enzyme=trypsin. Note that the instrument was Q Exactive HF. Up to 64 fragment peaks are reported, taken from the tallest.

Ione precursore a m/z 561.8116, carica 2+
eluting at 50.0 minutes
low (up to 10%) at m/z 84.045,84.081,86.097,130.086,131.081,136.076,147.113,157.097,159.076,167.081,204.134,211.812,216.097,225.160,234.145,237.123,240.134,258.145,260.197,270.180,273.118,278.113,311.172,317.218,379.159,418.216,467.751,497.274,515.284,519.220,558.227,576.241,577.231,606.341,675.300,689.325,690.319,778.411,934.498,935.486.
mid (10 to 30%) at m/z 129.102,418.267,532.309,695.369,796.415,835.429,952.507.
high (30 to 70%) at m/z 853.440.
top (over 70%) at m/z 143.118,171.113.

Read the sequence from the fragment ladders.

Precursor (2+) at m/z 561.8116: neutral mass 1121.609 Da.

In the y series, reading runs from the C-terminus and begins at water plus a proton (19.018):
y1 147.113: +128.095 = K
y2 260.197: +113.084 = L/I
y3 317.218: +57.021 = G
y4 418.267: +101.049 = T
y5 532.309: +114.042 = N
y6 695.369: +163.060 = Y
y7 796.415: +101.046 = T
y8 853.440: +57.025 = G
y9 952.507: +99.067 = V
What remains between the final y ion and the whole peptide (MH+)? 170.11 = a gap that may be A + V, or G + L/I (this step gives no order)

In the b series, reading runs from the N-terminus and begins at a proton (1.007):
b2 171.113: +170.106 = a gap that may be A + V, or G + L/I (this step gives no order)
b3 270.180: +99.067 = V

Sequence with mass gaps: {170.106}VGTYNTGLK. I and L are not distinguished.

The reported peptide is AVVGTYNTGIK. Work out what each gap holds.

Gap 170.106 -> AV (170.106)
Total: 1121.608 Da calculated, 1121.609 Da from the precursor.

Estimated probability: 99%
Matched peaks:
143.118  a2
171.113  b2
853.440  y8
952.507  y9
695.369  y6
418.267  y4
532.309  y5
129.102  y1-18
796.415  y7
835.429  y8-18
147.113  y1
317.218  y3
418.216  y8-18^2
86.097  imm L/I
157.097  VG internal
136.076  imm Y
130.086  y1-17
934.498  y9-18
84.081  imm K-17
216.097  NT internal
273.118  NTG internal
467.751  y9-18^2
278.113  YN internal
159.076  GT internal
260.197  y2
935.486  y9-17
515.284  y5-17
258.145  y5-17^2
379.159  TYN internal
270.180  b3
778.411  y7-18
131.081  GT-28 internal